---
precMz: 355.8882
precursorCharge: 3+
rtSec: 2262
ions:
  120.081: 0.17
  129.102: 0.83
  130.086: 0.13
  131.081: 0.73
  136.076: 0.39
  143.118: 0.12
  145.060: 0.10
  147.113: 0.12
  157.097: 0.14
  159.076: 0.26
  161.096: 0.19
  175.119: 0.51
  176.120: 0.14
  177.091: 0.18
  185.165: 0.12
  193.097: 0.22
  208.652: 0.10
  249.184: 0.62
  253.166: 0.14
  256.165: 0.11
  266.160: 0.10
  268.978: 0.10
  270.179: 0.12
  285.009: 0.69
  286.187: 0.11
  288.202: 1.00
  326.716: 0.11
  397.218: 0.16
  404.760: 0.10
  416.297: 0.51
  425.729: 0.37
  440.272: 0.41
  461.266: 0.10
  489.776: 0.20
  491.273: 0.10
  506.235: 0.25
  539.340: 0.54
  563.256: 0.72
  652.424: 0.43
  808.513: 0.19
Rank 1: SAVGVIVHKR
Match probability: 99%
Modifications: none | Elemental formula: C47H84N16O12 | Bond coverage: 6 of 9 | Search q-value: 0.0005 | Precursor neutral mass: 1064.643 Da | Stretches of unproven order: S1-A2, G4-V5, H8-K9
Peak identities: 175.119 = y1, 440.272 = y3, 539.340 = y4, 652.424 = y5, 326.716 = y5²⁺, 808.513 = y7, 404.760 = y7²⁺, 159.076 = b2, 286.187 = y2-NH3, 131.081 = a2, 256.165 = internal VGV, 270.179 = internal GVI, 176.120 = y1 M+1

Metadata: Cleavage enzyme: trypsin. MS instrument: Q Exactive | fragmentation: HCD.